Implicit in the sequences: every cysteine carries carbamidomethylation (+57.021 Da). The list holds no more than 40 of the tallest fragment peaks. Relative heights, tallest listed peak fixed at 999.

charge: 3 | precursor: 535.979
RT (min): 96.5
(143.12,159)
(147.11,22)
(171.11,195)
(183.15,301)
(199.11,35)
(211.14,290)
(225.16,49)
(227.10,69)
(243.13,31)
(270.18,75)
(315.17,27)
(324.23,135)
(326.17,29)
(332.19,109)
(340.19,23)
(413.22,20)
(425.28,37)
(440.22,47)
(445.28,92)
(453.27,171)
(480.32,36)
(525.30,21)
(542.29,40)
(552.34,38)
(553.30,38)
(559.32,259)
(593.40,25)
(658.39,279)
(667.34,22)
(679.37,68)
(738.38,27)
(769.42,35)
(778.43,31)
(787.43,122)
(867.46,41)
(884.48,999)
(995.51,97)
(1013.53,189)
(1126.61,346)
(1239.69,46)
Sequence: GLVPIIEPEVNINAK (very strong)
Mods: none
Intensity explained: 96%
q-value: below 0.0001
From protein: Fructose-bisphosphate aldolase class 1 (fda, P67472)
Location: 169-183
Observed mass: 1604.915 Da
Residues the ladder does not order: G1-L2, N13-A14
Assignments: 884.48 is y8 | 1126.61 is y10 | 183.15 is internal PI-28 | 211.14 is internal PI | 658.39 is y6 | 559.32 is y5 | 171.11 is b2 | 1013.53 is y9 | 453.27 is internal PIIE | 143.12 is a2 | 324.23 is internal PII | 787.43 is y7 | 332.19 is y3 | 995.51 is y9-18 | 445.28 is y4 | 270.18 is b3 | 227.10 is internal EP | 679.37 is internal PIIEPE | 440.22 is internal PEVN | 1239.69 is y11 | 867.46 is y8-17 | 542.29 is y5-17 | 553.30 is internal PEVNI | 480.32 is b5 | 199.11 is internal EP-28 | 769.42 is y7-18 | 243.13 is internal IE | 326.17 is internal PEV | 315.17 is y3-17 | 593.40 is b6 | 340.19 is internal IEP | 667.34 is internal PEVNIN | 147.11 is y1 | 413.22 is internal NINA

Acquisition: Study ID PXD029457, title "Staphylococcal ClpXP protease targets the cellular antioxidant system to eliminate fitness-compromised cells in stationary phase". Source organism: Staphylococcus aureus. Enzyme used for proteolysis: trypsin. Data acquired on Orbitrap Fusion Lumos.